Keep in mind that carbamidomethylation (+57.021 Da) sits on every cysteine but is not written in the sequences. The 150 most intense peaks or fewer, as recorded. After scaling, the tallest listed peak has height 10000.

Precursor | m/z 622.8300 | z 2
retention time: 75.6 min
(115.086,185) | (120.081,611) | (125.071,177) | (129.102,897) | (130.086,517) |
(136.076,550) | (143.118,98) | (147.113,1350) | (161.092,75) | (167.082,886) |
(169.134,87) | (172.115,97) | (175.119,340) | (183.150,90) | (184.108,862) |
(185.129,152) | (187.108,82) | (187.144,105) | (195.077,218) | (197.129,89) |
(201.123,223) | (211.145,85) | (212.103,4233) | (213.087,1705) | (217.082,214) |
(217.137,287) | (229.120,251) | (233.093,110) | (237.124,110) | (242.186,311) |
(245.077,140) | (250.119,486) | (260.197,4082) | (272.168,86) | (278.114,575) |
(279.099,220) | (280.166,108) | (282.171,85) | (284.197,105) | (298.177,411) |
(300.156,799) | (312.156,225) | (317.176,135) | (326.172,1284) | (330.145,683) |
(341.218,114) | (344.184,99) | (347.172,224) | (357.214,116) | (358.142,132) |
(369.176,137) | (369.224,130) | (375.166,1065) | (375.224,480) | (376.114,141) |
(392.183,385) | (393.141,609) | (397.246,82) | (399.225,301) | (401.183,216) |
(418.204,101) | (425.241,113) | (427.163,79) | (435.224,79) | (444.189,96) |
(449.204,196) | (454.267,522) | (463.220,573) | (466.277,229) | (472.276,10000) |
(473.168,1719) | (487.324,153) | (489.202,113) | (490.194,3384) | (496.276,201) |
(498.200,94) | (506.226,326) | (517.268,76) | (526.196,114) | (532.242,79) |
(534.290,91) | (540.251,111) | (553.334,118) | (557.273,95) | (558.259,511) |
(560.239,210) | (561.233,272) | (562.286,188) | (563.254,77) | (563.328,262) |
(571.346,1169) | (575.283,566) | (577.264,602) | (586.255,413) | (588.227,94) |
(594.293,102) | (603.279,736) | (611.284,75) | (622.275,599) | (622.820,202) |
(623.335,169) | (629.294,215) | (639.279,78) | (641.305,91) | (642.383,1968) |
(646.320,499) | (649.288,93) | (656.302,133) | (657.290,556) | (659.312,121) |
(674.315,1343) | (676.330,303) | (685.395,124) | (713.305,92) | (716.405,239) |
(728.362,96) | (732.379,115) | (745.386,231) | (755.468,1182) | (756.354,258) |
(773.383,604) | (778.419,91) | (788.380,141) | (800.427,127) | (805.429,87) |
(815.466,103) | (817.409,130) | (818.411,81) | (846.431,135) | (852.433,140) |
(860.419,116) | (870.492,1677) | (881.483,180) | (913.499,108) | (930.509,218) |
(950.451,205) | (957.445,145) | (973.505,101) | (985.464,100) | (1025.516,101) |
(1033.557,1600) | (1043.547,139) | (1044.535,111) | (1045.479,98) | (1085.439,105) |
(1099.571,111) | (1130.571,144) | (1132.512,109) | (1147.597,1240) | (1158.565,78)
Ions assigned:
- 147.113: y1
- 260.197: y2
- 375.224: y3
- 472.276: y4
- 571.346: y5
- 642.383: y6
- 755.468: y7
- 870.492: y8
- 1033.557: y9
- 1147.597: y10
- 212.103: b2
- 375.166: b3
- 490.194: b4
- 603.279: b5
- 674.315: b6
- 773.383: b7
- 985.464: b9
- 129.102: y1-H2O
- 130.086: y1-NH3
- 242.186: y2-H2O
- 357.214: y3-H2O
- 454.267: y4-H2O
- 553.334: y5-H2O
- 1130.571: y10-NH3
- 195.077: b2-NH3
- 358.142: b3-NH3
- 473.168: b4-NH3
- 586.255: b5-NH3
- 656.302: b6-H2O
- 657.290: b6-NH3
- 756.354: b7-NH3
- 852.433: b8-H2O
- 184.108: a2
- 347.172: a3
- 575.283: a5
- 646.320: a6
- 745.386: a7
- 169.134: int(VP-CO)
- 185.129: int(IA)
- 197.129: int(VP)
- 201.123: int(DI-CO)
- 213.087: int(PD)
- 229.120: int(DI)
- 250.119: int(NY-CO)
- 278.114: int(NY)
- 279.099: int(YD)
- 284.197: int(IAV)
- 300.156: int(DIA)
- 312.156: int(VPD)
- 326.172: int(PDI)
- 392.183: int(YDI)
- 393.141: int(NYD)
- 399.225: int(DIAV)
- 425.241: int(VPDI)
- 463.220: int(YDIA)
- 506.226: int(NYDI)
- 136.076: imm Y
Plausible peptides:
- PNYDIAVPDIK (high)
Mods: none
Precursor error: +0.5 ppm
Intensity explained: 77%
Source protein: Mitochondrial-processing peptidase subunit beta (g.26414, A0A1B6GLP2)
Precursor neutral mass: 1243.645 Da
Residues whose order the peaks leave open: none

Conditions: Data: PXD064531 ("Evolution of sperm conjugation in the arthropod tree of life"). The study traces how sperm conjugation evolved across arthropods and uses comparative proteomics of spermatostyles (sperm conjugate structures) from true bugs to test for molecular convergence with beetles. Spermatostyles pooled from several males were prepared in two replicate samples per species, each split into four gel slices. enzyme=trypsin. Spectra from Orbitrap Fusion Lumos.